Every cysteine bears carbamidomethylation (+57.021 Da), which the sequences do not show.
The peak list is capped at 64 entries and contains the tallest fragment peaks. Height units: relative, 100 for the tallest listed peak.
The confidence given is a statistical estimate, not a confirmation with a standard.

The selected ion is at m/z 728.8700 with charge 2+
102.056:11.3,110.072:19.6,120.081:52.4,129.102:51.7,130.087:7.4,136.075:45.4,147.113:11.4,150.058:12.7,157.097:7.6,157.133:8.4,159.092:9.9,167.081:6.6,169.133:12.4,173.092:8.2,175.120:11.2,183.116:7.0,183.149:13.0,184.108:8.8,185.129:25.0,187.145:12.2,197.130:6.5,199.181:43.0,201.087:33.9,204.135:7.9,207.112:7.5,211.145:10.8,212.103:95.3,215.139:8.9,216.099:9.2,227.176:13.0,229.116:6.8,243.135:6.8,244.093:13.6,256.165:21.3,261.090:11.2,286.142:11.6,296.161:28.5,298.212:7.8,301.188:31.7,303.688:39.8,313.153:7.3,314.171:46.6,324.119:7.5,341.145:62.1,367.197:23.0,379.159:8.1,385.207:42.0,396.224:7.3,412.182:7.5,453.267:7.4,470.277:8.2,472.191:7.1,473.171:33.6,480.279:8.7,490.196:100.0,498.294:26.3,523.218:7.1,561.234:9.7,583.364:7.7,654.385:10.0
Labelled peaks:
a1	102.06
y1	150.06
a2	173.09
b2	201.09
int ALA	256.17
y2-18	261.09
int GVE	286.14
b3-18	296.16
int LAL	298.21
b3	314.17
int PNE	341.15
b4-18	367.20
b4	385.21
int EAPN	412.18
y4-18	472.19
y4-17	473.17
b5-18	480.28
y4	490.20
b5	498.29
y5	561.23
Suggested sequence: EALALLGVEAPNEM, probability 0.99
Error: -1.7 ppm | Intensity explained: 43% | Bonds covered: 7 of 13 | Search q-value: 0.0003 | Protein: Arginine--tRNA ligase (argS, Q8DRW2) | Location: 550-563 | Residues the ladder does not order: E1-A2, L6-E9, P11-E13

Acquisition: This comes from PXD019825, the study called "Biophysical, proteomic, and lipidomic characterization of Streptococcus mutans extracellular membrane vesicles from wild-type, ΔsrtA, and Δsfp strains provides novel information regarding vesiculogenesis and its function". The biological material was derived from Streptococcus mutans serotype C. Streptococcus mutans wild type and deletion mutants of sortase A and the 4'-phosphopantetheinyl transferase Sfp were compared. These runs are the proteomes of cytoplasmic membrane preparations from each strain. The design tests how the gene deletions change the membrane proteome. Digested with trypsin. For these measurements the instrument was Q Exactive HF.